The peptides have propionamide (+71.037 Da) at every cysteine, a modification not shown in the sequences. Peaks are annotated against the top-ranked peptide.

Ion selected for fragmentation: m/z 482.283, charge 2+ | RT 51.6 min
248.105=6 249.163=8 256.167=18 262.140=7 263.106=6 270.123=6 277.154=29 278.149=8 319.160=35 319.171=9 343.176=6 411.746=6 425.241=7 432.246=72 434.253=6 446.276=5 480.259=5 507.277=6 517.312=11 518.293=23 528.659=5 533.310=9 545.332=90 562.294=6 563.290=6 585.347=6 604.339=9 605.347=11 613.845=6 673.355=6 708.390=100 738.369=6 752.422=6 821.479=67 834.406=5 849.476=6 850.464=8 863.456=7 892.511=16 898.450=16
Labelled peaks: 708.390 (y6); 545.332 (y5); 432.246 (y4); 821.479 (y7); 319.160 (y3); 277.154 (internal-LY); 256.167 (b3); 892.511 (y8); 262.140 (y2)
Shortlist: {"AALYILGDK": "99%"}
Mods: none; Chemical formula: C45H74N10O13; Theoretical neutral mass: 962.5437 Da; Intensity explained: 65%; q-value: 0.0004; From protein: Myotubularin-related protein 5 (SBF1, O95248); Position in protein: 1325-1333; Organism: Homo sapiens; Residues the ladder does not order: D8-K9

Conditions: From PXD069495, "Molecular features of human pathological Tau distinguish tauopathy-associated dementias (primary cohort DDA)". Sample: Homo sapiens. The sample: material: cerebral cortex; clinical group: Alzheimer disease; extract: sarkosyl-insoluble fraction. Proteins were proteolysed with trypsin. Instrument: timsTOF Pro.